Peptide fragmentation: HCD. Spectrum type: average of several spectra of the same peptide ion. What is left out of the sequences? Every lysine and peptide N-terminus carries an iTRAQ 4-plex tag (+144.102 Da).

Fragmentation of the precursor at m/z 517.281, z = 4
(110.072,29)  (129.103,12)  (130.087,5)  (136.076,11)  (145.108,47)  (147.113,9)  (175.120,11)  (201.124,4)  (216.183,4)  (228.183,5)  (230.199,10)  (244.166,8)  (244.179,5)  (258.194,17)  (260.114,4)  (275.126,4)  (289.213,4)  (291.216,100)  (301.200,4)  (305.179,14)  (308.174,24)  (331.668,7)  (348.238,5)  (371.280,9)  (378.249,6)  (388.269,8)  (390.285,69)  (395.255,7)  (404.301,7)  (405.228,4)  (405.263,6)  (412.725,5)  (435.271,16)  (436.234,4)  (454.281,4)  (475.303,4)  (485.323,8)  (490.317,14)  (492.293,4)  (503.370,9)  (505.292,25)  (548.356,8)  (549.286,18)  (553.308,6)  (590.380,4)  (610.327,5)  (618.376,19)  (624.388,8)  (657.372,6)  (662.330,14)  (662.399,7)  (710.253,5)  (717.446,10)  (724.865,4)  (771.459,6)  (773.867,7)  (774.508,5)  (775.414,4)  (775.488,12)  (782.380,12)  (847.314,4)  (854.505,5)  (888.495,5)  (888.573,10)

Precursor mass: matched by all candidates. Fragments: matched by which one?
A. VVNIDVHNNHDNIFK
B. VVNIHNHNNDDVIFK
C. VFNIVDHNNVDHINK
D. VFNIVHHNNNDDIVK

Option D. b and y ions that find a matching peak: 2 for A, 2 for B, 9 for C and 12 for D.

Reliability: secure
Peak labels:
y1 +K	291.216
y2 +V	390.285
y3 +I	503.370
b1 +V	244.179
b3 +FN	505.292
b4 +I	618.376
b5 +V	717.446
b6 +H	854.505
b8^2 +HN	553.308
b9^2 +N	610.327
b11^2 +ND	724.865
b12^2 +D	782.380
b12-17^2	773.867
a1	216.183
a4	590.380
int HH	275.126
immonium H	110.072
cleaved tag	145.108